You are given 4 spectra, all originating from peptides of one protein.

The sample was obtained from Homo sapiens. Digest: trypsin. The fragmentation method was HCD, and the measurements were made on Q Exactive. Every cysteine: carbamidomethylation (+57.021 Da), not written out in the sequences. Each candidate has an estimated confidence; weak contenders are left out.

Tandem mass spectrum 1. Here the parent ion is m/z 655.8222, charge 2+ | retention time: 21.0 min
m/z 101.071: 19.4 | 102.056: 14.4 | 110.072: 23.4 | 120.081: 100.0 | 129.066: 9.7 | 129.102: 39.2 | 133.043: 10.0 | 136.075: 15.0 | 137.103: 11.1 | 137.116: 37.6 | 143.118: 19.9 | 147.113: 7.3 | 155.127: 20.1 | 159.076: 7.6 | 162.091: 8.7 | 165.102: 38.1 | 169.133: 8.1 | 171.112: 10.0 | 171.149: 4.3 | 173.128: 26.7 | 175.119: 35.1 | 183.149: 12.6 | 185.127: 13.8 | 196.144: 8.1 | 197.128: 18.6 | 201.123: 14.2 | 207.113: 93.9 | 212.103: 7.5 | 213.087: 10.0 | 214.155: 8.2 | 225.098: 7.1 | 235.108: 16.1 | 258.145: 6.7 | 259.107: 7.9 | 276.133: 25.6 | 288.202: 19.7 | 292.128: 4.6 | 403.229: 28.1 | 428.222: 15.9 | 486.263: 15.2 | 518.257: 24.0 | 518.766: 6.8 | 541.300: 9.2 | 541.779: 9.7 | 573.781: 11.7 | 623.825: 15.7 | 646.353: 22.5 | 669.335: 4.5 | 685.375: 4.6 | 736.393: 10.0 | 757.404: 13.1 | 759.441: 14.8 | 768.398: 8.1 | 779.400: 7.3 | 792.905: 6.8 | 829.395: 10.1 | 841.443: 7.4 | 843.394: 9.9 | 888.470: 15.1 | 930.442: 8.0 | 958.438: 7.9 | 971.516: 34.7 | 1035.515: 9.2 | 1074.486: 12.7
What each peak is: y1 = 175.119 | y3 = 403.229 | y4 = 518.257 | y5 = 646.353 | y6 = 759.441 | y7 = 888.470 | y8 = 1035.515 | b2 = 276.133 | y8-64 = 971.516 | y9-17^2 = 573.781 | b2-17 = 259.107 | precursor-64^2 = 623.825 | imm Q = 101.071 | imm E = 102.056 | imm F = 120.081
Possible identities:
- FQM[+15.9949]ELKDVER - high, 99%

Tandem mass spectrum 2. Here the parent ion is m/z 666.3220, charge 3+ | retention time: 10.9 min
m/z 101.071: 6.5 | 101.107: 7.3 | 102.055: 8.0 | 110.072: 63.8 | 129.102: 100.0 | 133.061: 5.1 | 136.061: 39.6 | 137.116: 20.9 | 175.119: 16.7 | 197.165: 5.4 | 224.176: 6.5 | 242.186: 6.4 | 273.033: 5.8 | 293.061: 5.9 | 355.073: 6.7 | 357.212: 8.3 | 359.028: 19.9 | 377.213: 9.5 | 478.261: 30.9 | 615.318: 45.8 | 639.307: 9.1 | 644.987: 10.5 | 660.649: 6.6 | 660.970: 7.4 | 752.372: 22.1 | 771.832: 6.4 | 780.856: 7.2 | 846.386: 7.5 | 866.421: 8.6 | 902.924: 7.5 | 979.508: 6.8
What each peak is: y1 = 175.119 | y3 = 377.213 | y4 = 478.261 | y5 = 615.318 | y6 = 752.372 | y7 = 866.421 | y8 = 979.508 | b2 = 242.186 | b3 = 357.212 | b2-18 = 224.176 | b15-18^2 = 902.924 | a1 = 101.107 | precursor-64^3 = 644.987 | precursor-17^3 = 660.649 | imm Q = 101.071 | imm E = 102.055 | imm H = 110.072
Possible identities:
- KLDQEM[+15.9949]EQLNHHTTTR - high, 99%

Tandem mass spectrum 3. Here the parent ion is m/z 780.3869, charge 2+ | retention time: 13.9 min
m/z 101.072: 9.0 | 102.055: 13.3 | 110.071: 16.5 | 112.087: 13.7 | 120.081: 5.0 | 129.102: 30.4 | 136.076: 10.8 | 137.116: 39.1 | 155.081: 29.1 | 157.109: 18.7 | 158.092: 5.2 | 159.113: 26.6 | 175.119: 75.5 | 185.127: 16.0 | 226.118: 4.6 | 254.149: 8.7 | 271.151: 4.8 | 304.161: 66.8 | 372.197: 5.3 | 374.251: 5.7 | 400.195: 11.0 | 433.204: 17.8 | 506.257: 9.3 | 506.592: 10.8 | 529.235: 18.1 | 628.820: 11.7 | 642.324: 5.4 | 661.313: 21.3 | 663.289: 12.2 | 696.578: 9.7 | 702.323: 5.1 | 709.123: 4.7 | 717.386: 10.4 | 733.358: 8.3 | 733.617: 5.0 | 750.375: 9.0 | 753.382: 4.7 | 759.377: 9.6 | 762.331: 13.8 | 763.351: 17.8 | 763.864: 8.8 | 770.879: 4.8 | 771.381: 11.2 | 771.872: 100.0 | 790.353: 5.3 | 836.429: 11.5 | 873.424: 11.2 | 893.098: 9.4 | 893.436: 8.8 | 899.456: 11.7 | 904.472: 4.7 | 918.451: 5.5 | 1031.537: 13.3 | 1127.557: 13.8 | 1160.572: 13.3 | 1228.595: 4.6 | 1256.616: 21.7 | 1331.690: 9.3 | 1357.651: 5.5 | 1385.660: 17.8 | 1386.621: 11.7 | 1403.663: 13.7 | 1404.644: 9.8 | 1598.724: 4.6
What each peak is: y1 = 175.119 | y2 = 304.161 | y3 = 433.204 | y5 = 661.313 | y6 = 790.353 | y7 = 918.451 | y8 = 1031.537 | y9 = 1160.572 | y11 = 1403.663 | b2 = 271.151 | b3 = 400.195 | b4 = 529.235 | b5 = 642.324 | b7 = 899.456 | b9 = 1127.557 | b10 = 1256.616 | b11 = 1385.660 | y1-18 = 157.109 | y1-17 = 158.092 | y11-17 = 1386.621 | b6-17 = 753.382 | a3 = 372.197 | a11 = 1357.651 | precursor-18^2 = 771.381 | precursor-17^2 = 771.872 | imm E = 102.055 | imm R-17 = 112.087
Possible identities:
- RNEELKEVEEER - high, 99%

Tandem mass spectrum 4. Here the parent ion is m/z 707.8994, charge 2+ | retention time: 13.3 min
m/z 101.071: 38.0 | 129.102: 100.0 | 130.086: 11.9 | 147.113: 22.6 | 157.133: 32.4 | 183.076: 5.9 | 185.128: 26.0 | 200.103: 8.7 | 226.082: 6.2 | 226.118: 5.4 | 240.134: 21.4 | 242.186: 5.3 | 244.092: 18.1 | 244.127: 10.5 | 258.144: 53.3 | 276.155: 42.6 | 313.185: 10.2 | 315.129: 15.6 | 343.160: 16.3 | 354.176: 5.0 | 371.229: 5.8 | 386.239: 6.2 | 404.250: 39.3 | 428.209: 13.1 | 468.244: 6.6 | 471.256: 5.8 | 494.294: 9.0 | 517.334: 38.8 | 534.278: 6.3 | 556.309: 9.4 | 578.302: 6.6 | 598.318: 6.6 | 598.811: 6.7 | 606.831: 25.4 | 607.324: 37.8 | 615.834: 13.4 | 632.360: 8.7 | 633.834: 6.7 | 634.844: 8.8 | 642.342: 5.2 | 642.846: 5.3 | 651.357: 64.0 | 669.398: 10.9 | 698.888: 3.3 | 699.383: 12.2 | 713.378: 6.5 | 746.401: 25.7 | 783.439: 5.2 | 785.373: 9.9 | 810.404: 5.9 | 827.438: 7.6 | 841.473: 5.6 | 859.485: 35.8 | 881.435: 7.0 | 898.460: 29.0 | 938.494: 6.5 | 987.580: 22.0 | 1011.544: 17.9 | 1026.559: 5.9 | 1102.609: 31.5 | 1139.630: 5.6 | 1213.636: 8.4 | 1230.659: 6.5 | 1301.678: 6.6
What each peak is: y1 = 147.113 | y2 = 276.155 | y3 = 404.250 | y4 = 517.334 | y5 = 632.360 | y6 = 746.401 | y7 = 859.485 | y8 = 987.580 | y8^2 = 494.294 | y9 = 1102.609 | y10 = 1230.659 | y10^2 = 615.834 | y11^2 = 651.357 | b2 = 185.128 | b3 = 313.185 | b4 = 428.209 | b5 = 556.309 | b6 = 669.398 | b7 = 783.439 | b8 = 898.460 | b9 = 1011.544 | b10 = 1139.630 | b11^2 = 634.844 | y1-18 = 129.102 | y1-17 = 130.086 | y2-18 = 258.144 | y3-18 = 386.239 | y7-18 = 841.473 | y10-17 = 1213.636 | y10-18^2 = 606.831 | y10-17^2 = 607.324 | y11-17^2 = 642.846 | b8-17 = 881.435 | a2 = 157.133 | precursor-18^2 = 698.888 | precursor-17^2 = 699.383 | int AQ = 200.103 | int KL = 242.186 | int QD = 244.092 | int DK = 244.127 | int AQD = 315.129 | int LND = 343.160 | int IKE = 371.229 | int DKLN = 471.256 | imm Q = 101.071
Possible identities:
- IAQDKLNDIKEK - high, 99%

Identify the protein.
DNA repair protein RAD50 (RAD50, Q92878).

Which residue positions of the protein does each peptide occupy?
KLDQEMEQLNHHTTTR (520-535), FQMELKDVER (798-807), IAQDKLNDIKEK (939-950), RNEELKEVEEER (1027-1038).

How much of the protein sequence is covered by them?
4% coverage, from 50 of 1312 residues.